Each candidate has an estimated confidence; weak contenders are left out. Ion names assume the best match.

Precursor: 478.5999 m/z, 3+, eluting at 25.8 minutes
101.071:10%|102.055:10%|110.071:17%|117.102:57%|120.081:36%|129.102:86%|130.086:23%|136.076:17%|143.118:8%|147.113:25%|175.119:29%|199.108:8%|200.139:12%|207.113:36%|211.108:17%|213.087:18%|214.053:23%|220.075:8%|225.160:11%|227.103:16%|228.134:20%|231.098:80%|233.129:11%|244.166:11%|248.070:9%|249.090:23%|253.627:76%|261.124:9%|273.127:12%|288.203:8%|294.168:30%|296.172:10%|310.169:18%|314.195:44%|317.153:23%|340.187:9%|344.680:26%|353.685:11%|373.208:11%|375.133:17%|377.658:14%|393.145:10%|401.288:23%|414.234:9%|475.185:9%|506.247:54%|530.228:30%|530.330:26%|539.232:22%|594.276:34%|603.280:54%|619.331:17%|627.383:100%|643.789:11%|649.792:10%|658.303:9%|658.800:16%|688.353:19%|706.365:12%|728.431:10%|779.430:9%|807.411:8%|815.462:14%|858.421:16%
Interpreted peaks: E immonium 102.055, H immonium 110.071, y1 175.119, b4 2+ 253.627, y2 288.203, b2 294.168, b5 2+ 310.169, y5 2+ 314.195, PEL internal 340.187, b6-H2O 2+ 344.680, b6 2+ 353.685, b3-H2O 373.208, y3 401.288, b4 506.247, y4 530.330, b5 619.331, y5 627.383, b6-H2O 688.353, b6 706.365, y6 728.431, b7 807.411, y7 815.462
Likeliest peptide: RHPDLSTPELLR
Confidence: 0.99
Backbone bonds with an ion: 9 of 11
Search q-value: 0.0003
From protein: Afamin (Afm, O89020)
Protein positions: 361-372
Species: Mus musculus
Observed mass: 1432.778 Da
Residues the ladder does not order: R1-H2, P3-D4

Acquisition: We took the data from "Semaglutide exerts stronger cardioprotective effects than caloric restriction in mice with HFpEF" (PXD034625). Organism: Mus musculus. Conditions of this sample: material: blood plasma. Digestion was done with trypsin. Fragmentation mode: HCD.